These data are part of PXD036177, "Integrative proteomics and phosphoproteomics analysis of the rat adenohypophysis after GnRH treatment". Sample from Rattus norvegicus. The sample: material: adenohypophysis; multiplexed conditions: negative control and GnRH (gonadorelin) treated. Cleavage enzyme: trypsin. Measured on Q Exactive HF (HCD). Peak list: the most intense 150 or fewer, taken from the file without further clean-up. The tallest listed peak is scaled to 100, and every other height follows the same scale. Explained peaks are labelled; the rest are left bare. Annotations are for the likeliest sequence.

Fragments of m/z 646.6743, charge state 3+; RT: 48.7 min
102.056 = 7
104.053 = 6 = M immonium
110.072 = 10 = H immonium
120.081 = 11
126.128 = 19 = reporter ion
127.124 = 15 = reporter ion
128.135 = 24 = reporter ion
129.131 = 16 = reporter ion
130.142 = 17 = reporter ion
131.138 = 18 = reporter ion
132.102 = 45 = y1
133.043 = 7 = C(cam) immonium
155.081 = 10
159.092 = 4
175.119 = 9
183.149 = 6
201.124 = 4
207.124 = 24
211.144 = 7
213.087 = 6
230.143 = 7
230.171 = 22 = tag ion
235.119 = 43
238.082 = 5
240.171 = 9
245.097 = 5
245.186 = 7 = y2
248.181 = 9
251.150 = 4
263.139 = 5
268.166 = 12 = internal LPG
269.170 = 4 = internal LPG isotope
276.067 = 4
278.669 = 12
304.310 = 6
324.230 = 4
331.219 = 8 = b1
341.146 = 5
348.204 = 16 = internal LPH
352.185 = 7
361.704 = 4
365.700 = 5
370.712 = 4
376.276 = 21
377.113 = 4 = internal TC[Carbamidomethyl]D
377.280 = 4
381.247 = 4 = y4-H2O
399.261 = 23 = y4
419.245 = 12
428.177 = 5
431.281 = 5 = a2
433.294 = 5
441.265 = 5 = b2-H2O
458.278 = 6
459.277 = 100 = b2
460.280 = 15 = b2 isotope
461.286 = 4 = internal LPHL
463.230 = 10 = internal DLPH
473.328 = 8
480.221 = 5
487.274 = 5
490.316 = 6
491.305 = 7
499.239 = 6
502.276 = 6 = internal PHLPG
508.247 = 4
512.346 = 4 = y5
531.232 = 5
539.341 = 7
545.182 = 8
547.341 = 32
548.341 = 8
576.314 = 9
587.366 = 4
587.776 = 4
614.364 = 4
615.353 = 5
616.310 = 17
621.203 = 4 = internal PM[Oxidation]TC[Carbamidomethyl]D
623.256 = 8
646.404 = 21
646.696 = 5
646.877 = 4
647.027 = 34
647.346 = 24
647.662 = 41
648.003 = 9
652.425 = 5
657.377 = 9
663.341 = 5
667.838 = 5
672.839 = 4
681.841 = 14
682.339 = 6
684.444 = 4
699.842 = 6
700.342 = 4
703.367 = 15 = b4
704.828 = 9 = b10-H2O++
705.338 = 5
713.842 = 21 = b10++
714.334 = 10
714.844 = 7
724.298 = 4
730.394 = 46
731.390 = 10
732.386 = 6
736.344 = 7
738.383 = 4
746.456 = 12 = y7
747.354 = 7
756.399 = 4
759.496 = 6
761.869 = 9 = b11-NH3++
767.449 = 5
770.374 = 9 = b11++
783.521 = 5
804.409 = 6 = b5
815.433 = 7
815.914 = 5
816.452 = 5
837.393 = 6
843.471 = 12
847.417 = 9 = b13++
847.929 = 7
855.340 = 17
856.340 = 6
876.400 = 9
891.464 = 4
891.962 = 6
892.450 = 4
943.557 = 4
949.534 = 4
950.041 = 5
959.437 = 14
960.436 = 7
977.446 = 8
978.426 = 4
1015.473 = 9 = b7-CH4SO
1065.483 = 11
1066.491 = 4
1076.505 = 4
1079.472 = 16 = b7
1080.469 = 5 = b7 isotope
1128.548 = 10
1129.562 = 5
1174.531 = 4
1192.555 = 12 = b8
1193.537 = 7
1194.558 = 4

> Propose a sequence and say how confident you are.
* [TMT6plex]-TQPM[Oxidation]TC[Carbamidomethyl]DLPHLPGLL, good, 95%

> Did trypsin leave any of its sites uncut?
Zero.

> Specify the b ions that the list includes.
b1, b2, b4, b5, b7, b8, b10, b11 and b13.

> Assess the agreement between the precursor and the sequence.
m/z (calc) = 646.6724; error = +3.0 ppm.